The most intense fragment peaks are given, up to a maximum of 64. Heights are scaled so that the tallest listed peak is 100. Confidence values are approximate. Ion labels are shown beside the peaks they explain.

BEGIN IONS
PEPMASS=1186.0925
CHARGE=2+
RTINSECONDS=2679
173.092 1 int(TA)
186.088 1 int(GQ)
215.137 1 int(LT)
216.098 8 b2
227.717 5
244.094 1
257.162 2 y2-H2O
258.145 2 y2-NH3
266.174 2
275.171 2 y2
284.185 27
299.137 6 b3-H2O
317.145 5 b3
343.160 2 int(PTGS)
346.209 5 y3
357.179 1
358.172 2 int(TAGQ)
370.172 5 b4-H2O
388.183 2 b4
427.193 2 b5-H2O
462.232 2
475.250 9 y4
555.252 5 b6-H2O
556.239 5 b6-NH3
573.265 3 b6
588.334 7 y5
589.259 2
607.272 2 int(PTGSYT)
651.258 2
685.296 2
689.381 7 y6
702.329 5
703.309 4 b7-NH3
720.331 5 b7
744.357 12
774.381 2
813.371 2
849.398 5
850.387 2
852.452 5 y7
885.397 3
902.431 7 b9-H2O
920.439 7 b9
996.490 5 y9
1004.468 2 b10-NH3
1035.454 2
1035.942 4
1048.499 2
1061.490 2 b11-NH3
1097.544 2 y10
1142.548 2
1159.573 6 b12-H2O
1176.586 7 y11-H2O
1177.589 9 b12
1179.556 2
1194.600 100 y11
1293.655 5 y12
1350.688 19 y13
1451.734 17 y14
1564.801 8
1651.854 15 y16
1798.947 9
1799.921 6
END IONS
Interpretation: TNTAGQFSLTGVPTGSYTLEAQK
Probability correct: 99%
Modified residues: none; Chemical formula: C103H163N27O37; Share of listed intensity explained: 73%; Cleavages seen: 17 of 22; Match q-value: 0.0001; Protein: Lipoprotein (MXAN_2160, Q1DAE0); Position in protein: 525-547; Measured neutral mass: 2370.170 Da; Residues whose order the peaks leave open: T1-N2, G5-Q6, S8-L9, G15-S16, Q22-K23

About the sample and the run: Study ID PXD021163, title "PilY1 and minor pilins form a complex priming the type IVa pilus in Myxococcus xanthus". The sample was sourced from Myxococcus xanthus DK 1622. Experimental condition: strain: DK1622 derivative. Digested with trypsin. Measured on Q Exactive.